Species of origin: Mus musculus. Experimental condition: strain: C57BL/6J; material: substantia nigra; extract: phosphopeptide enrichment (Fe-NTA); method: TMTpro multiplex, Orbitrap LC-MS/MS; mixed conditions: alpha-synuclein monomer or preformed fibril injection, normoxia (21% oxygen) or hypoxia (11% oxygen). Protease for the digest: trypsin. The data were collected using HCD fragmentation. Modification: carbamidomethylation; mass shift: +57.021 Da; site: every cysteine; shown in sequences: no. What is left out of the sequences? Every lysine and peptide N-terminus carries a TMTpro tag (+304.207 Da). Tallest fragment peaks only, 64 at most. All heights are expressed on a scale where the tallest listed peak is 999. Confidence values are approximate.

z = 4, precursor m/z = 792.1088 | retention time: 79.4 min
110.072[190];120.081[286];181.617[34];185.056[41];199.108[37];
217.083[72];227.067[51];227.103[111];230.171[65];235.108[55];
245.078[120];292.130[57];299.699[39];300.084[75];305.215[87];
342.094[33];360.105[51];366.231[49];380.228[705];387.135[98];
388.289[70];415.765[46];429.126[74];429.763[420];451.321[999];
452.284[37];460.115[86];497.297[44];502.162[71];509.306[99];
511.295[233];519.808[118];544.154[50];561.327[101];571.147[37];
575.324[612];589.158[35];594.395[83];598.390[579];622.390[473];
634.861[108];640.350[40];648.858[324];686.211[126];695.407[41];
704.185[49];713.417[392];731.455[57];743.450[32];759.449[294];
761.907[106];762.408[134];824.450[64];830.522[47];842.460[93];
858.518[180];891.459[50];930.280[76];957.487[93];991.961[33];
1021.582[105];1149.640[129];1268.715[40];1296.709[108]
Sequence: FGIHVYQFPECDS(ph)DEDEDFK
Confidence: 99%
PTMs: phosphorylation on S13; Error: +2.8 ppm; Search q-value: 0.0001; Precursor neutral mass: 3164.406 Da
Annotation: 451.321 y(1), 598.390 y(2), 299.699 y(2)(2+), 713.417 y(3), 842.460 y(4), 957.487 y(5), 452.284 b(1), 509.306 b(2), 622.390 b(3), 759.449 b(4), 380.228 b(4)(2+), 858.518 b(5), 429.763 b(5)(2+), 1021.582 b(6), 511.295 b(6)(2+), 1149.640 b(7), 575.324 b(7)(2+), 1296.709 b(8), 648.858 b(8)(2+), 761.907 b(10)(2+), 695.407 y(3)-18, 824.450 y(4)-18, 640.350 b(8)-17(2+), 594.395 a(3), 731.455 a(4), 830.522 a(5), 1268.715 a(8), 199.108 PE-28 internal, 217.083 DE-28 internal, 227.067 DE-18 internal, 227.103 PE internal, 245.078 DE internal, 292.130 YQ internal, 342.094 DED-18 internal, 360.105 DED internal, 387.135 PEC internal, 502.162 PECD internal, 110.072 immonium H, 120.081 immonium F, 305.215 whole tag, 762.408 b(10)(2+) isotope